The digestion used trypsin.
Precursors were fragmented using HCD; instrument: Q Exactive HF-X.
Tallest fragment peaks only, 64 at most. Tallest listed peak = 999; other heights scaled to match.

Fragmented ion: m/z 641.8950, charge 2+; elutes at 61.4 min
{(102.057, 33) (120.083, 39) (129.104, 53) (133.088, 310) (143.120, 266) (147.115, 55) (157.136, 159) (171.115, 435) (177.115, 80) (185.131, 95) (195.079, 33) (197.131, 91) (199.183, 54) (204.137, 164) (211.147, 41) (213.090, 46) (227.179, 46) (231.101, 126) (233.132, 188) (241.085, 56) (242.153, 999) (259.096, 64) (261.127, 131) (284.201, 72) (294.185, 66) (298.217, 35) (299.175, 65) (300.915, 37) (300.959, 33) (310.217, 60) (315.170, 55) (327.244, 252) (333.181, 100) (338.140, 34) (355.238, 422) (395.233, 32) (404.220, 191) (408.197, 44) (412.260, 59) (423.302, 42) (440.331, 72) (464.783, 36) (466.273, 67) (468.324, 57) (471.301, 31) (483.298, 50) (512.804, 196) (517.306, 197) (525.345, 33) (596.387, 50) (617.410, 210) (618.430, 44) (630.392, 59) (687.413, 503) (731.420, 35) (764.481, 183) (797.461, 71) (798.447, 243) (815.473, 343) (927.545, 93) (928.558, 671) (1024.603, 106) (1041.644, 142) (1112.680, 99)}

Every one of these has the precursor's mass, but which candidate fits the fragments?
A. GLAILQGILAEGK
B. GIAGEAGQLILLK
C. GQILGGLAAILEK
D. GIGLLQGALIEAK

Best fit: A
The b and y ions that match come to 17 for A, 6 for B, 3 for C and 3 for D.

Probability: 0.90
Fragment annotation: y1 147.12; y2 204.14; y3 333.18; y4 404.22; y5 517.31; y6 630.39; y7 687.41; y8 815.47; y9 928.56; y9(2+) 464.78; y10 1041.64; y11 1112.68; b2 171.12; b3 242.15; b4 355.24; b5 468.32; b6 596.39; y1-H2O 129.10; y3-H2O 315.17; y8-H2O 797.46; y8-NH3 798.45; a2 143.12; a4 327.24; a5 440.33; internal LA-CO 157.14; internal LA 185.13; internal IL-CO 199.18; internal IL 227.18; internal GIL 284.20; internal LAI 298.22; internal LQG 299.18; internal ILQG 412.26; immonium E 102.06
Probably co-isolated: EEPYFPLIFK/2 at m/z 641.85, with b2 259.10; y2 294.19; y5 617.41; y6 764.48; y7 927.55; y8 1024.60